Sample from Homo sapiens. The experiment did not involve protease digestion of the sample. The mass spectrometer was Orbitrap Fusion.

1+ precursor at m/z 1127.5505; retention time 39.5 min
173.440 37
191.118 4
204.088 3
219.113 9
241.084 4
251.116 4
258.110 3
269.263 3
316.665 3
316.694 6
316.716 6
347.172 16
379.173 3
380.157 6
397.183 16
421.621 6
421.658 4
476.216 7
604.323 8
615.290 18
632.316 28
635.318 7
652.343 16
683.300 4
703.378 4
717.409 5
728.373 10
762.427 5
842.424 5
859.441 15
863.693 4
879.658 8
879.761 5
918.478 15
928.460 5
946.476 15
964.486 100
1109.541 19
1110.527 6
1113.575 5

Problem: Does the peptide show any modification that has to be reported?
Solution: No, there is none to report.

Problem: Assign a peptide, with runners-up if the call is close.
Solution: AFQERLNSY
How sure: very strong, 99%

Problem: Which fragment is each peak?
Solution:
632.316: b5
1109.541: precursor-18
615.290: b5-17
652.343: y5
347.172: b3
859.441: b7
946.476: b8
918.478: a8
728.373: b6-17
219.113: b2
604.323: a5
635.318: y5-17
476.216: b4
1110.527: precursor-17
842.424: b7-17
928.460: b8-18
191.118: a2
258.110: int. QE

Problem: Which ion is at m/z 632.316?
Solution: The annotation at m/z 632.316 is b5, which stands for the first 5 residues (AFQER), charge 1+.

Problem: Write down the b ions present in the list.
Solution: b2, b3, b4, b5, b7 and b8.

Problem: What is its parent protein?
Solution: Nuclear pore complex protein Nup155 (NUP155, O75694), residues 964 to 972.

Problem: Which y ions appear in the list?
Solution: y5.